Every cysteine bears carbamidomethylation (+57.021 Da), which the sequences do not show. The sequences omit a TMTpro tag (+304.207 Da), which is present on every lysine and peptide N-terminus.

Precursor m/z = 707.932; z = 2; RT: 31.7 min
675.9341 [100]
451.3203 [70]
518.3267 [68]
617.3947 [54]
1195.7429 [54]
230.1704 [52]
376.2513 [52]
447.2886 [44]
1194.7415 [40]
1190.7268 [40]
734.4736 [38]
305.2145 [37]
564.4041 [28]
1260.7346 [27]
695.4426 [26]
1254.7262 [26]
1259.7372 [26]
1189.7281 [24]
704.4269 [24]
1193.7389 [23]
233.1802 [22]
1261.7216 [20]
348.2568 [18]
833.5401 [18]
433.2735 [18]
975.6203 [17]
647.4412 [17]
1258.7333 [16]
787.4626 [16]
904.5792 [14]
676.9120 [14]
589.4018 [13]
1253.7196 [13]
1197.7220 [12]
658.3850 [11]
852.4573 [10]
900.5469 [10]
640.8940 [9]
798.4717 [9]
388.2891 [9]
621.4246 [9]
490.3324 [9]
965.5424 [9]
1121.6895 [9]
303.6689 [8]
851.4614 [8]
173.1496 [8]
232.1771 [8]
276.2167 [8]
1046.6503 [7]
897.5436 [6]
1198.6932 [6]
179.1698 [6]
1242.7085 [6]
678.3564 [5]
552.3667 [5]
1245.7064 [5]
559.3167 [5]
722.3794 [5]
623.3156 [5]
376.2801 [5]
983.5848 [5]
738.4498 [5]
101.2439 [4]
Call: AAAVSM(ox)LK
Estimated confidence: 0.99
Mods: oxidation on M6
Formula: C50[13C]14H113N11[15N]4O17S
Intensity explained: 52%
Source protein: Proteasome subunit alpha type-4 (PSMA4, P25789)
Neutral mass: 1413.849 Da
Ions assigned: y(1) (451.32); y(2) (564.40); y(4) (798.47); y(5) (897.54); b(1) (376.25); b(2) (447.29); b(3) (518.33); b(4) (617.39); b(5) (704.43); b(6) (851.46); y(3)-CH4SO (647.44); y(4)-CH4SO (734.47); y(5)-CH4SO (833.54); y(6)-CH4SO (904.58); y(7)-CH4SO (975.62); b(6)-CH4SO (787.46); b(7)-CH4SO (900.55); a(1) (348.26); a(3) (490.33); a(4) (589.40); precursor-CH4SO^2+ (675.93); whole tag (305.21)

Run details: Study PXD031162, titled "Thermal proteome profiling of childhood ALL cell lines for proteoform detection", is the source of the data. The sample under study is from Homo sapiens. Conditions of this sample: material: cells; health: childhood B cell precursor acute lymphoblastic leukemia; extract: soluble protein after heat treatment; fraction: 56. Digested with trypsin. Acquisition: HCD on Q Exactive HF.